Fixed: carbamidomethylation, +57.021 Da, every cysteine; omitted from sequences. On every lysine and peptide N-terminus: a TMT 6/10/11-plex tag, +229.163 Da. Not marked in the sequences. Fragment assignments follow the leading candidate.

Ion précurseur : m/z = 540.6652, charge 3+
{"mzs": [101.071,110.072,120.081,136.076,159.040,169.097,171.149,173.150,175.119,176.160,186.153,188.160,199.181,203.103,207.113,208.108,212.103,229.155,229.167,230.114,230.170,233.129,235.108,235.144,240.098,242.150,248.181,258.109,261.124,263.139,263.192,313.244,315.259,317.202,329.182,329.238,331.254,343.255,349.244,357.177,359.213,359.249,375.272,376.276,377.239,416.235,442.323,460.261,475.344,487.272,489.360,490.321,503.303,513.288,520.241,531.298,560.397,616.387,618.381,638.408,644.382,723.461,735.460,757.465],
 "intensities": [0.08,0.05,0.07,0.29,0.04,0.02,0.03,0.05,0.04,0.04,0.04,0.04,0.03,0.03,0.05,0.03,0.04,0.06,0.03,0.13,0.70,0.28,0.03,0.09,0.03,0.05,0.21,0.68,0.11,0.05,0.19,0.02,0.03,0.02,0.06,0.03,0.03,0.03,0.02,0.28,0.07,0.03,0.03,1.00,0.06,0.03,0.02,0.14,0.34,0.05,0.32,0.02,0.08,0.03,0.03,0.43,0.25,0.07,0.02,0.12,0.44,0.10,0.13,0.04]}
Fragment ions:
376.276	y1 +K
475.344	y2 +V
638.408	y3 +Y
735.460	y4 +P
359.213	b1 +E
460.261	b2 +T
531.298	b3 +A
644.382	b4 +L
757.465	b5 +L
359.249	y1-NH3
513.288	b3-H2O
503.303	a3
616.387	a4
101.071	imm(Q)
136.076	imm(Y)
230.170	tag ion
What it could be:
1. ETALLQPYVK - confident
Modifications: only the fixed ones
Mass error: +2.3 ppm
Explained intensity: 50%
Cleavages seen: 9 of 9
Organism: Emiliania huxleyi

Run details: The specimen is from Emiliania huxleyi. Quantitative TMT proteomics of whole-cell Emiliania huxleyi proteome over a 24 hour light/dark cycle, and comparing calcifying C-cells with non-calcifying N-cells. The design samples time points across the diel cycle. Digestion enzyme: trypsin. For these measurements the instrument was Q Exactive HF and fragmentation was done by HCD.